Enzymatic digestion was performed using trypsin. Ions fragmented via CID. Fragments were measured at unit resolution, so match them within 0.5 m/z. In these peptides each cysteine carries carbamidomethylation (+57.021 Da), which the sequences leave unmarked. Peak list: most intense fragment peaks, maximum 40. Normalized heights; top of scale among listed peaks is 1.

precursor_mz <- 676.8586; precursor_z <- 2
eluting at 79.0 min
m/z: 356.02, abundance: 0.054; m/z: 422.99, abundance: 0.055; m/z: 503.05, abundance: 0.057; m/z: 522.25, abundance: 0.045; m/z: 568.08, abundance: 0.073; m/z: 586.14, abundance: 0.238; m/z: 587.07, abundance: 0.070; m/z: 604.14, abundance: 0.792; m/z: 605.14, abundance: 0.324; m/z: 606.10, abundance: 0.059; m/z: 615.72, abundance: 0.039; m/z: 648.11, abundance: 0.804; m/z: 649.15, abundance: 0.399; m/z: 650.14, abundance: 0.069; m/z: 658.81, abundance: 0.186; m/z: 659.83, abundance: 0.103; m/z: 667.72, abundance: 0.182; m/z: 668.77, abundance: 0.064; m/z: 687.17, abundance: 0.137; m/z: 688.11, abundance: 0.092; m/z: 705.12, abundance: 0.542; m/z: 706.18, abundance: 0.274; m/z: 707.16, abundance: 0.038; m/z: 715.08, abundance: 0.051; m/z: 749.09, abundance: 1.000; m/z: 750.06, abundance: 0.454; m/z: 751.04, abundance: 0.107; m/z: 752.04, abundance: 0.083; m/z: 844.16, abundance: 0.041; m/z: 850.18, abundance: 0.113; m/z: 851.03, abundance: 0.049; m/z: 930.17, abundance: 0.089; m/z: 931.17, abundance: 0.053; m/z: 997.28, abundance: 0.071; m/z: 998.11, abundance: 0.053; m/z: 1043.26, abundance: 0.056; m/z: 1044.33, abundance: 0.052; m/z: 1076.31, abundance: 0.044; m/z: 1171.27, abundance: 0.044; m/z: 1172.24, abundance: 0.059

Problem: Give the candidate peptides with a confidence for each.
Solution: ELLFTTPGALQY
Chance of being right: 0.99

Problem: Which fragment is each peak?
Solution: 356.02 -> b3, 422.99 -> y3, 503.05 -> b4, 586.14 -> b5-18, 604.14 -> b5, 605.14 -> b5 isotope, 648.11 -> y6, 649.15 -> y6 isotope, 667.72 -> parent-18^2+, 687.17 -> b6-18, 705.12 -> b6, 706.18 -> b6 isotope, 749.09 -> y7, 750.06 -> y7 isotope, 850.18 -> y8, 851.03 -> y8 isotope, 930.17 -> b9, 931.17 -> b9 isotope, 997.28 -> y9, 998.11 -> y9 isotope, 1043.26 -> b10, 1171.27 -> b11